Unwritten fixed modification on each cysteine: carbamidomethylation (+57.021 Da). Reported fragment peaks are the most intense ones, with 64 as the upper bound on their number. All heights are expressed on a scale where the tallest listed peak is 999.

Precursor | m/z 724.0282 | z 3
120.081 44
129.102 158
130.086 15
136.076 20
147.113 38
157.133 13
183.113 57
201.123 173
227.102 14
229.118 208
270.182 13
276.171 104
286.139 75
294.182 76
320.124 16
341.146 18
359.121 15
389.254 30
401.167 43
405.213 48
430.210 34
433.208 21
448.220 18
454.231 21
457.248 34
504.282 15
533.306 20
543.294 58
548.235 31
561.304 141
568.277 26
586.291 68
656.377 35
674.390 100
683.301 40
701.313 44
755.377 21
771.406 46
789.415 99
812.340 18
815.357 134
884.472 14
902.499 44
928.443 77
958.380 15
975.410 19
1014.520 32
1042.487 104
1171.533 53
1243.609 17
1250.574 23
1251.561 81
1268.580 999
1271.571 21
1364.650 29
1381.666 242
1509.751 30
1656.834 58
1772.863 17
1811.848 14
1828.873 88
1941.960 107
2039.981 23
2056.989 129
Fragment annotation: {"immonium F": 120.081, "y1-18": 129.102, "y1-17": 130.086, "immonium Y": 136.076, "y1": 147.113, "a2": 201.123, "int PE": 227.102, "b2": 229.118, "y2-18": 276.171, "int DLG": 286.139, "y2": 294.182, "int GDF": 320.124, "int PEN": 341.146, "int NDE": 359.121, "int FKL": 389.254, "int DLGD": 401.167, "int LGDF": 433.208, "int GDFK": 448.220, "int LPEN": 454.231, "y3": 457.248, "int DFKL": 504.282, "y4-18": 568.277, "y4": 586.291, "y5-18": 683.301, "y5": 701.313, "y12^2": 755.377, "b7-18": 771.406, "b7": 789.415, "y6": 815.357, "b8": 902.499, "y7": 928.443, "y8": 1042.487, "y9": 1171.533, "y10-18": 1250.574, "y10-17": 1251.561, "y10": 1268.580, "y11-17": 1364.650, "y11": 1381.666, "y12": 1509.751, "y13": 1656.834, "y15-17": 1811.848, "y15": 1828.873, "y16": 1941.960, "y17": 2056.989}
Assignment: IDLGDFKLPENLNDEYFK, confident, 99%
Molecular formula: C100H148N22O32 | Precursor mass error: -0.1 ppm | Matched intensity: 84% | Protein match: Large ribosomal subunit protein eL6 (LOC113503104, A0A7E5WJ27) | Measured neutral mass: 2169.063 Da | Order not fixed by the main ion series: G4-D5

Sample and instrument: Species listed for the study: Spodoptera frugiperda and Trichoplusia ni. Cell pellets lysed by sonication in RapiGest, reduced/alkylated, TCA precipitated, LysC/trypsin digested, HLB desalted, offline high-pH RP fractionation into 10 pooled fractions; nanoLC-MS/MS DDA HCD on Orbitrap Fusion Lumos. Conditions of this sample: strain: High Five; material: cells; extract: tryptic peptides, high pH reversed-phase prefractionated; method: MaxQuant Andromeda peak list, HCD FTMS. The enzyme used for digestion was trypsin. Note that fragments of known charge are reported as if singly charged.